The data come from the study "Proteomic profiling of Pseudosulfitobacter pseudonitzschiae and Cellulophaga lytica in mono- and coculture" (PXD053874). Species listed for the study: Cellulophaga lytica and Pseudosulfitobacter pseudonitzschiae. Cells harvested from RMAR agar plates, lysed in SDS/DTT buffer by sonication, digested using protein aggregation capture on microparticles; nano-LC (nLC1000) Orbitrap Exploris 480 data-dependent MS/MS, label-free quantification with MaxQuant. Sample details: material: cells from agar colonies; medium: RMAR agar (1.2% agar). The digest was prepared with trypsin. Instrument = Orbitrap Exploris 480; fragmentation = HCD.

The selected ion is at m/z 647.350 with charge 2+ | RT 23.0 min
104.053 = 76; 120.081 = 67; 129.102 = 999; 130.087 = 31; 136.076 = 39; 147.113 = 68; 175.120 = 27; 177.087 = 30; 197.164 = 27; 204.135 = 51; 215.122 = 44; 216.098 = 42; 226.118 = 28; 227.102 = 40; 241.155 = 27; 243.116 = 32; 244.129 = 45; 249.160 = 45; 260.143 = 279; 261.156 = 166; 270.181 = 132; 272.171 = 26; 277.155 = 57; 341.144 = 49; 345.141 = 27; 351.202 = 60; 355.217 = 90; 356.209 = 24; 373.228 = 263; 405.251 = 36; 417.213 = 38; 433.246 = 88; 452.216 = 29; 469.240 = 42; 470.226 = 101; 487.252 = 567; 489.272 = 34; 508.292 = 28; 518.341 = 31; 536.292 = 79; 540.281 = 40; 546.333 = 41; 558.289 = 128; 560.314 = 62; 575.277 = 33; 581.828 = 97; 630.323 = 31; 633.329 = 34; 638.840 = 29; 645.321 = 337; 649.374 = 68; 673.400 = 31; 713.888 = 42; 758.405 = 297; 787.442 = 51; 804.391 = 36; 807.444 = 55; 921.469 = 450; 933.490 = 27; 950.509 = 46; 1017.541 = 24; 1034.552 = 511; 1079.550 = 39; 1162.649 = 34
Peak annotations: [(129.102, "y1-H2O"), (487.252, "y4"), (1034.552, "y9"), (921.469, "y8"), (645.321, "y6"), (758.405, "y7"), (260.143, "b2"), (373.228, "b3"), (261.156, "y2"), (558.289, "y5"), (470.226, "y4-NH3"), (581.828, "y10++"), (355.217, "b3-H2O"), (536.292, "b4"), (104.053, "imm. M"), (649.374, "b5"), (147.113, "y1"), (277.155, "int. LY"), (807.444, "b7"), (341.144, "int. PEN"), (244.129, "y2-NH3"), (249.160, "int. LY-CO"), (469.240, "y4-H2O"), (540.281, "y5-H2O"), (227.102, "int. PE"), (136.076, "imm. Y"), (405.251, "int. KLY"), (1162.649, "y10"), (243.116, "b2-NH3"), (130.087, "y1-NH3"), (638.840, "precursor-NH3++")]
Suggested sequence: MKLYLSAPENK
Match confidence: confident, 99%
Monoisotopic mass: 1292.6799 Da
Share of listed intensity explained: 79%
Bond coverage: 9 of 10
Protein match: 3-phosphoshikimate 1-carboxyvinyltransferase (aroA, F0RDQ4)
Location: 1-11
Neutral mass: 1292.685 Da
Order not shown by the fragments: P8-E9